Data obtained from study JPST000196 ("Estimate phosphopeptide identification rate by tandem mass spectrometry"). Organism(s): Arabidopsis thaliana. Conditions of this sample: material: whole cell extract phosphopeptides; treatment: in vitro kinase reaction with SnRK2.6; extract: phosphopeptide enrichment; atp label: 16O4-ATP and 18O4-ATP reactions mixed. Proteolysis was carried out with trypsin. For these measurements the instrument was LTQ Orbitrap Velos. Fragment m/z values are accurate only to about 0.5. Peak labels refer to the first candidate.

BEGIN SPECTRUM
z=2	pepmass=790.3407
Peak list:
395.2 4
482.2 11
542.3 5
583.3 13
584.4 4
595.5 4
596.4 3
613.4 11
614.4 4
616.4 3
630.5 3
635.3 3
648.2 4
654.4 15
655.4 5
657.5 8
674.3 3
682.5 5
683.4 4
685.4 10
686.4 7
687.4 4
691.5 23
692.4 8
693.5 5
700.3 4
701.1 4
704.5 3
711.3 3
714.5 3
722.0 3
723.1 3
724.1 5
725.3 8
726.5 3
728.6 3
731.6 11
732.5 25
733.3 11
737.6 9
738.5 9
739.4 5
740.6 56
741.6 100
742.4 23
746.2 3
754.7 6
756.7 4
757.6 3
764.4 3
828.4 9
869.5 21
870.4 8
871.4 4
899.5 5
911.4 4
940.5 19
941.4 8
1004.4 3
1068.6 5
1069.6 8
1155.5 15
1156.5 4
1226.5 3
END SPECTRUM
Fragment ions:
m/z 395.2: y3
m/z 482.2: y4
m/z 583.3: y5
m/z 654.4: y6
m/z 725.3: y7
m/z 869.5: y9
m/z 940.5: y10
m/z 1068.6: y11
m/z 1155.5: y12
m/z 1226.5: y13
m/z 657.5: y14++
m/z 711.3: b7
m/z 764.4: y8-H2O
m/z 542.3: b6-H3PO4
m/z 613.4: b7-H3PO4
m/z 700.3: b8-H3PO4
m/z 828.4: b10-H3PO4
m/z 899.5: b11-H3PO4
m/z 741.6: p-H3PO4++
m/z 584.4: y5 isotope
m/z 614.4: b7-H3PO4 isotope
m/z 655.4: y6 isotope
m/z 726.5: y7 isotope
m/z 870.4: y9 isotope
m/z 941.4: y10 isotope
m/z 1156.5: y12 isotope
Best match: S[Phospho]VSASQASGAATSGYR
Estimated confidence: favoured, 75%
Other contenders: SVS[Phospho]ASQASGAATSGYR [outside chance, 20%]